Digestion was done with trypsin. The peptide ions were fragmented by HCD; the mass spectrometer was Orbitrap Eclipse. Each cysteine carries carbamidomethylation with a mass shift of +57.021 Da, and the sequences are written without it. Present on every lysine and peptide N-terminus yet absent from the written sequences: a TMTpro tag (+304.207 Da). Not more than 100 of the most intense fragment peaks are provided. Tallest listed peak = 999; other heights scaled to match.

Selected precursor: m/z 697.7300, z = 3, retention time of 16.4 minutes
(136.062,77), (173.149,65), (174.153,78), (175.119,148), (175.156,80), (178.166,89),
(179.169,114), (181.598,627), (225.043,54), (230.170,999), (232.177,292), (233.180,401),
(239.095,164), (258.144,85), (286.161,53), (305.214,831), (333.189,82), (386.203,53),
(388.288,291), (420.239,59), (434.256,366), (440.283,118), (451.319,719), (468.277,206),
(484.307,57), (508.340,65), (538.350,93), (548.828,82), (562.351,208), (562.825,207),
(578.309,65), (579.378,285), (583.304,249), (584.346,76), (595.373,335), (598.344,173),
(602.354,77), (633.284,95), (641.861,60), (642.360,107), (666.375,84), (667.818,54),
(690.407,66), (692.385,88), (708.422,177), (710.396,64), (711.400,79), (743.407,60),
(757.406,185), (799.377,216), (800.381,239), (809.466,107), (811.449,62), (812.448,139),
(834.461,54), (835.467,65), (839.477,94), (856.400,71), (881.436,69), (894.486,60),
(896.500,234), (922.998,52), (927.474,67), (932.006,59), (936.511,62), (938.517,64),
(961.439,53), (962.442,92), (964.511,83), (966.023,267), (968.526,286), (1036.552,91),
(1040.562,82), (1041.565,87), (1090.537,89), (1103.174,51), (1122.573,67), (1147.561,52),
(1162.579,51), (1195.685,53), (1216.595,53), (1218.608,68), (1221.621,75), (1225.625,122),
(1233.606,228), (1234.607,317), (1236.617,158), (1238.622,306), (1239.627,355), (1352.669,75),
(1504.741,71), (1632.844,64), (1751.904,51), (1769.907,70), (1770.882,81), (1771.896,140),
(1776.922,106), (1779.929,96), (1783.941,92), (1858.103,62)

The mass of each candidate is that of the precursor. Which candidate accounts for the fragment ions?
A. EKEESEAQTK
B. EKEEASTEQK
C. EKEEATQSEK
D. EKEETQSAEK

Pick B, EKEEASTEQK.

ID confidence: very high
Fragment matches: {"451.32": "y1+", "579.38": "y2+", "708.42": "y3+", "809.47": "y4+", "896.50": "y5+", "1225.63": "y8+", "434.26": "b1+", "562.83": "b4++", "1195.69": "b5+", "598.34": "b5++", "641.86": "b6++", "692.39": "b7++", "562.35": "y2-NH3+", "690.41": "y3-H2O+", "305.21": "tag ion"}